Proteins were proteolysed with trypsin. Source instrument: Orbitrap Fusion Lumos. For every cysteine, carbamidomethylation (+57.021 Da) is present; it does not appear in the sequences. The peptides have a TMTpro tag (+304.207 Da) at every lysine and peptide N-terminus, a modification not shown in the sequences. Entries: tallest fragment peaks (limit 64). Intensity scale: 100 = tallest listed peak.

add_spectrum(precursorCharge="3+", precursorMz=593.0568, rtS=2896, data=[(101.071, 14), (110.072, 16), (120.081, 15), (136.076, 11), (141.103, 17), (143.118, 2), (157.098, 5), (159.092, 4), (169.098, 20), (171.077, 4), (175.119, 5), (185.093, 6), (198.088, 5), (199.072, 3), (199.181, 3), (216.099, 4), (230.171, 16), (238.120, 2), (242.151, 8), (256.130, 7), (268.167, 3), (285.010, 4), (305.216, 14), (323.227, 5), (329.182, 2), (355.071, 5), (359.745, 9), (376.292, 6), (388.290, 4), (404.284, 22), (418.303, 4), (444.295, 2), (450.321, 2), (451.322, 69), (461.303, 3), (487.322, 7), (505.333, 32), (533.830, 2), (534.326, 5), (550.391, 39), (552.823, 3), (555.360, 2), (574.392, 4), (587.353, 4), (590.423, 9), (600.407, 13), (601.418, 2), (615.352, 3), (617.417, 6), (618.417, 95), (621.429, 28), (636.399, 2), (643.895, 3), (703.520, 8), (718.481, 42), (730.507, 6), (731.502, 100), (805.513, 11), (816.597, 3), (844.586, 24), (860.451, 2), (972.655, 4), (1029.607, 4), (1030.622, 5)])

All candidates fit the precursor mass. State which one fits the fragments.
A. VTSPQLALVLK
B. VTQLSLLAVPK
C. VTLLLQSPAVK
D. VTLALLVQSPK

C fits best.

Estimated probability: 99%
Ions assigned: 101.071 [imm Q], 141.103 [int. PA-CO], 157.098 [int. SP-CO], 169.098 [int. PA], 185.093 [int. SP], 198.088 [int. QS-H2O], 216.099 [int. QS], 238.120 [int. SPA-H2O], 242.151 [int. LQ], 256.130 [int. SPA], 268.167 [int. PAV], 305.216 [cleaved tag], 329.182 [int. LQS], 359.745 [y4 2+], 376.292 [a1], 404.284 [b1], 451.322 [y1], 487.322 [b2-H2O], 505.333 [b2], 550.391 [y2], 590.423 [a3], 600.407 [b3-H2O], 618.417 [b3], 621.429 [y3], 718.481 [y4], 731.502 [b4], 805.513 [y5], 844.586 [b5]